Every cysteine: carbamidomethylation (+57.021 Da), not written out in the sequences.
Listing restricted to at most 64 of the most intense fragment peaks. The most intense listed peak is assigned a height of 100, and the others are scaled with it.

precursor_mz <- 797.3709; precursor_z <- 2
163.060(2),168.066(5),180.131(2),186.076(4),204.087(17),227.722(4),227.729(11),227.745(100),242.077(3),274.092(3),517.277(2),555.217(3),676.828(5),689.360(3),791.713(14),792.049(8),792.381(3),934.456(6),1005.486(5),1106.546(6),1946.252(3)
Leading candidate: GSDEVTASSAATGTSPR, probability 0.90
PTMs: none
Elemental formula: C62H104N20O29
Mass error: -0.4 ppm
Matched intensity: 12%
Bond coverage: 5 of 16
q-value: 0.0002
Stretches of unproven order: G1-V5, S8-A10, A11-T12, G13-R17
What each peak is: 242.077 = b3-H2O, 517.277 = y5, 689.360 = y7, 934.456 = y10, 1005.486 = y11, 1106.546 = y12

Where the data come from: Cleaved with trypsin. The fragments were produced by HCD.